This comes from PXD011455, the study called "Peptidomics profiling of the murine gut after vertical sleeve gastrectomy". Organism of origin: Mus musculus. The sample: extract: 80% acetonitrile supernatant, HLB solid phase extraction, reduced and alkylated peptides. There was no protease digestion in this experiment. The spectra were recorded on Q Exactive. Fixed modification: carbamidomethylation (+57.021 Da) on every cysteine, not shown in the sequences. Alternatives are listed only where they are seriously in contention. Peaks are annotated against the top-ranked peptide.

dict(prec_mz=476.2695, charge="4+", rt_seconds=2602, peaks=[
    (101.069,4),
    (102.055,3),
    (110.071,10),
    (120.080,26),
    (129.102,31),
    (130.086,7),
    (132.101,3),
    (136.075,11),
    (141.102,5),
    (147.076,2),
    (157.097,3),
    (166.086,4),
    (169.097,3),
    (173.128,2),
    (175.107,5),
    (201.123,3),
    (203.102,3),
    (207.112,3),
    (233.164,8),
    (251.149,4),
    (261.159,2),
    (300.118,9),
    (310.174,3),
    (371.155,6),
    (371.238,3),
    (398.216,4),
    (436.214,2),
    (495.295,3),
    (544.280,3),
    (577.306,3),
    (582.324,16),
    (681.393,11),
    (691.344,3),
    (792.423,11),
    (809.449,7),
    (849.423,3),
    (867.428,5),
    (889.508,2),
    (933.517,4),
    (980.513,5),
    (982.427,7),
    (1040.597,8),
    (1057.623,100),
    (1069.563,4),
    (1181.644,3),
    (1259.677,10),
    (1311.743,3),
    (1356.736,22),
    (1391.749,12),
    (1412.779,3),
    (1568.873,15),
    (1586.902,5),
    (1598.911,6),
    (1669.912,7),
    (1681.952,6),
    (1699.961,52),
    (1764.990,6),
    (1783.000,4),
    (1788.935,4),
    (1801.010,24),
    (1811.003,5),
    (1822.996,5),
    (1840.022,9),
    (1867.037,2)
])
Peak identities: 101.07 = immonium Q, 102.06 = immonium E, 110.07 = immonium H, 120.08 = immonium F, 129.10 = y1-H2O, 130.09 = y1-NH3, 136.08 = immonium Y, 147.08 = y2-NH3++, 233.16 = a2, 261.16 = b2, 310.17 = y2, 371.16 = internal-PGES, 398.22 = internal-FLH, 495.30 = y4, 582.32 = y5, 681.39 = y6, 792.42 = y7-NH3, 809.45 = y7, 980.51 = b9, 1391.75 = y13
Putative peptide: IFLHPGESVIQVSGKYK
Estimated confidence: near certain, 99%
Other contenders: none close
Mods: none; Formula: C89H140N22O24; Calculated mass: 1901.0411 Da; Error: +4.1 ppm; Matched intensity: 32%; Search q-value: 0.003; Protein match: Zymogen granule membrane protein 16 (Zg16, Q8K0C5); Taxon: Mus musculus